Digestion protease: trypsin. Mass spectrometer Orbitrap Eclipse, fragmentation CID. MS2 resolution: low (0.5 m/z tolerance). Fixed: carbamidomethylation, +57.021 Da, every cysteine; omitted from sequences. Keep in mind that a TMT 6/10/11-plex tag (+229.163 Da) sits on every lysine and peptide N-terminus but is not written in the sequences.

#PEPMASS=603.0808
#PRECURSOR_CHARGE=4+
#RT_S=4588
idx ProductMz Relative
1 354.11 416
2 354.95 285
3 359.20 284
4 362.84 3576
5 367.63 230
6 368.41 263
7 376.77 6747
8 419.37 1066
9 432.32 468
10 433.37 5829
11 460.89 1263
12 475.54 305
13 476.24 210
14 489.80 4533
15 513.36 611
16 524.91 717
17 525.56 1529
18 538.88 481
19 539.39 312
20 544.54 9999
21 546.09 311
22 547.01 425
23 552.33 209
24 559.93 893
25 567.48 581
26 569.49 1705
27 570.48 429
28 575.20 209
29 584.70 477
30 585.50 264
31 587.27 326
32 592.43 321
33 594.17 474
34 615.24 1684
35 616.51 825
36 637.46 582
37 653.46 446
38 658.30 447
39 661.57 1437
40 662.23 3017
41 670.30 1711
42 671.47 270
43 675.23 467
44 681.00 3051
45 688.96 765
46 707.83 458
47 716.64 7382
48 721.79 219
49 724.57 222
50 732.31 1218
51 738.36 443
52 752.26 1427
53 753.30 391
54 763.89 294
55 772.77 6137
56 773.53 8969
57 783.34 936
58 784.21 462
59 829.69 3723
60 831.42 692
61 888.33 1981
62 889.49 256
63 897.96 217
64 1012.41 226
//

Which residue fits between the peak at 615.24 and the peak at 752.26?
gap=137.02; residue=histidine (H); residue mass=137.06

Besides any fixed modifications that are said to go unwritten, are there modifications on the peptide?
Negative.

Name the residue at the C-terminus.
R, arginine.

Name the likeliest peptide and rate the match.
EQQHLLASADTGRDLTGVLR
Probability: 99%

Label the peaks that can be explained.
ion	m/z
y6	658.30
y7	773.53
y10^2	544.54
y12^2	637.46
y13^2	681.00
y14^2	716.64
y15^2	772.77
y16^2	829.69
y17^2	897.96
b1	359.20
b3	615.24
b4	752.26
b4^2	376.77
b5^2	433.37
b6^2	489.80
b7^2	525.56
b10^2	662.23
y12-18^3	419.37
b8-18^2	559.93
a3	587.27
b12-17^2 or b12-18^2	732.31
b4 iso1	753.30

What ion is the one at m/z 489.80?
m/z 489.80, ion b6^2, the first 6 residues (EQQHLL), charge 2+.

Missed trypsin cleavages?
1 altogether: after R13.